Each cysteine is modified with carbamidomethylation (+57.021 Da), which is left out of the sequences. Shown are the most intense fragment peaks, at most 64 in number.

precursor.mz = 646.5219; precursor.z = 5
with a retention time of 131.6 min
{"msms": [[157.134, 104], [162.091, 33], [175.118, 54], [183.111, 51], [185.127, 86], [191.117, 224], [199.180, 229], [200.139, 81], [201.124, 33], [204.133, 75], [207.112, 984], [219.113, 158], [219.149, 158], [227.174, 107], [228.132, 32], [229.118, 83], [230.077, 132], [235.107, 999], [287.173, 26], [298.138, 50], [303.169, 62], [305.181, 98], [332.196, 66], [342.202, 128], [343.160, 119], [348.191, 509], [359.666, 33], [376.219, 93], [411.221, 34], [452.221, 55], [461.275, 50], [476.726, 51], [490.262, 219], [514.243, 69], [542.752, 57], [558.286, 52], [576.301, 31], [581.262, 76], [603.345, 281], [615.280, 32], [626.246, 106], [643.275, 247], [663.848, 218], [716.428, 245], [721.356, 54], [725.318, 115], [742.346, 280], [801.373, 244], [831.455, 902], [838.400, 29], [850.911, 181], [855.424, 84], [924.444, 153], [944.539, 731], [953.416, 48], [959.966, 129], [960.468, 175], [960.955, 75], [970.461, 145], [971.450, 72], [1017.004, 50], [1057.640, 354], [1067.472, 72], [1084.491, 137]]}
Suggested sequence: QNRDEVLDNLLAFVCDIRPEIHENYR
Confidence: 99%
PTMs: only the fixed ones; Mass error: -1.6 ppm; Backbone bonds with an ion: 17 of 25; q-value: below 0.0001; Taxon: Homo sapiens; Precursor neutral mass: 3227.573 Da; Stretches of unproven order: Q1-D4, I17-P19, E20-I21, N24-Y25
Annotation: y1+ 175.118; int(LAF) 332.196; int(EVL) 342.202; int(LDN) 343.160; y5++ 359.666; y3+ 452.221; b8-H2O++ 476.726; b4+ 514.243; b9++ 542.752; y4+ 581.262; a5+ 615.280; b5-NH3+ 626.246; b5+ 643.275; y10++ 663.848; y11++ 721.356; b6-NH3+ 725.318; b6+ 742.346; y12++ 801.373; b7-NH3+ 838.400; y13++ 850.911; b7+ 855.424; y14++ 924.444; b8-NH3+ 953.416; y15++ 959.966; y7+ 960.468; b8+ 970.461; b9-NH3+ 1067.472; b9+ 1084.491

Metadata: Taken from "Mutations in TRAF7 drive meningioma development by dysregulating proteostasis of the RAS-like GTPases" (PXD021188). Organism(s): Homo sapiens. Experimental condition: material: primary meningeal cells; extract: tryptic digest, total proteome. Proteins were digested with trypsin. The mass spectrometer used for acquisition was Q Exactive HF.